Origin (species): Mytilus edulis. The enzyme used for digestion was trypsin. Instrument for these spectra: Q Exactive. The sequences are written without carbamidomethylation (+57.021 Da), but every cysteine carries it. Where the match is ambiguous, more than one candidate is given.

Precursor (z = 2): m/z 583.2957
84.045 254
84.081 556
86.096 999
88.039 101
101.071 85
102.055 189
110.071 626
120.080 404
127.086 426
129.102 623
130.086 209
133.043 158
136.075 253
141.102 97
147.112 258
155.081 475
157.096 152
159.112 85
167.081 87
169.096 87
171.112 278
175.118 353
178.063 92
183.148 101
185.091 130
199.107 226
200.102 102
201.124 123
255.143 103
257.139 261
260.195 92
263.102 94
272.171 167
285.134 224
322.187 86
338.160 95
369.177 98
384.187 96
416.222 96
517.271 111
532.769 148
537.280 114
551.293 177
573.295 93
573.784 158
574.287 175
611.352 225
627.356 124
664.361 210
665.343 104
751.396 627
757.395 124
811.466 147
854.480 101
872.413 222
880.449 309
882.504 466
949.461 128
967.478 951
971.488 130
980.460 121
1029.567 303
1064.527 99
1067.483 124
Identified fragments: 84.045 -> Imm-E-H2O | 86.096 -> Imm-L/I | 101.071 -> Imm-Q | 102.055 -> Imm-E | 120.080 -> Imm-F | 171.112 -> a2 | 175.118 -> y1 | 199.107 -> b2 | 322.187 -> y2 | 532.769 -> y9²⁺ | 551.293 -> y4 | 574.287 -> p-H2O²⁺ | 880.449 -> y7 | 949.461 -> y8-H2O | 967.478 -> y8 | 1064.527 -> y9
What it could be:
  TPSESLQTFR: very high
Modifications: none | Precursor error: -0.6 ppm | Neutral mass: 1164.577 Da